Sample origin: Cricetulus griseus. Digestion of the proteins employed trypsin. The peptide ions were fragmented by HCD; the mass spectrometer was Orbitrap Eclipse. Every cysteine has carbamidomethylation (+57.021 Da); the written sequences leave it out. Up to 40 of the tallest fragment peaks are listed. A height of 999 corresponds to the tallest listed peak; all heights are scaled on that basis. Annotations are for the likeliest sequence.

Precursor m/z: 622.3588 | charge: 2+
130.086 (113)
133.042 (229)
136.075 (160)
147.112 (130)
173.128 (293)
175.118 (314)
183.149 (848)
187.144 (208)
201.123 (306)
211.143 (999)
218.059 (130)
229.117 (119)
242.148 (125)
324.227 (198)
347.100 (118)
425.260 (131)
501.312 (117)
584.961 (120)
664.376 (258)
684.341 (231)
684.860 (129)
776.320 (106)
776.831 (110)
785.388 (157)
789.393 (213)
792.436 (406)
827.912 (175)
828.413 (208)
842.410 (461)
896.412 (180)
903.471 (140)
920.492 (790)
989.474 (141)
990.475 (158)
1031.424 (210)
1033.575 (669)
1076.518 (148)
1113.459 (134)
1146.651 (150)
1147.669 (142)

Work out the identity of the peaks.
211.143 is b2 | 183.149 is a2 | 920.492 is y7 | 1033.575 is y8 | 792.436 is y6 | 175.118 is y1 | 664.376 is y5 | 324.227 is b3 | 136.075 is immonium Y | 1146.651 is y9 | 903.471 is y7-NH3 | 242.148 is internal IQ | 501.312 is y4

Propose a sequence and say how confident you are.
PLIQQYQVVR
Assignment confidence: 99%

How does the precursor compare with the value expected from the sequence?
Using the theoretical m/z of 622.3615, one obtains an error of -4.3 ppm.

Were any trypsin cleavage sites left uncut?
None were missed.

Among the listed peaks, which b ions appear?
b2 and b3.

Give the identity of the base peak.
The m/z 211.143 peak is b2, meaning the first 2 residues (PL), charge 1+.